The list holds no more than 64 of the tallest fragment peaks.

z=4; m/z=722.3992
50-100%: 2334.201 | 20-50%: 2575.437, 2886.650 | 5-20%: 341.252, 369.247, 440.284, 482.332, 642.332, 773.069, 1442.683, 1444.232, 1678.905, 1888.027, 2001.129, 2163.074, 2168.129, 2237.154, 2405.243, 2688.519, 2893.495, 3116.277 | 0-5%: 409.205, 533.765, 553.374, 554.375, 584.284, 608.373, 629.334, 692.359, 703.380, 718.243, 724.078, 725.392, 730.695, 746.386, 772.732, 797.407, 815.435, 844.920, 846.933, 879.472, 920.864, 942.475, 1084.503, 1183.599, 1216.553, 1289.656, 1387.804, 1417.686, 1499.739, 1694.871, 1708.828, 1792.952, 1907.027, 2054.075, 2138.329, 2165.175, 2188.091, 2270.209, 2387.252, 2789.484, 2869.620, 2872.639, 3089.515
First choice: AAIILAPPSM(ox)LNPEFRPSLPLPHFNK, 85%; alternatively AAIILAPP(ox)SMLNPEFRPSLPLPHFNK, 5%
The doubt is over which residue is modified.
Modified residues: oxidation on M10
Chemical formula: C135H212N34O34S
Matched intensity: 42%
From protein: WD repeat-containing protein 18 (Wdr18, Q4VBE8)
Protein positions: 316-341
Taxon: Mus musculus
Neutral mass: 2885.568 Da
Termini: one end was not made by the enzyme
Order taken from the database: A1-I4, P8-L11, P13-L21, P22-K26
Peak identities, taking the likeliest candidate:
* 341.252 = a4
* 369.247 = b4
* 482.332 = b5
* 553.374 = b6
* 642.332 = y5
* 746.386 = y19 3+
* 1678.905 = y14
* 1792.952 = y15
* 1888.027 = y16-H2O
* 2237.154 = y19
* 2270.209 = y20-CH4SO
* 2334.201 = y20
* 2387.252 = y21-H2O
* 2405.243 = y21

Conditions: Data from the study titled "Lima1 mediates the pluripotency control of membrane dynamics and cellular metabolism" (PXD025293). The sample comes from Mus musculus. Sample conditions: treatment: proximity-dependent biotinylation of Lima1 interactors; extract: anti-biotin antibody enrichment of biotinylated peptides. Proteolysis: trypsin. Run on timsTOF Pro. Multiply charged fragments may be listed at their singly charged m/z, since the data were charge-deconvoluted.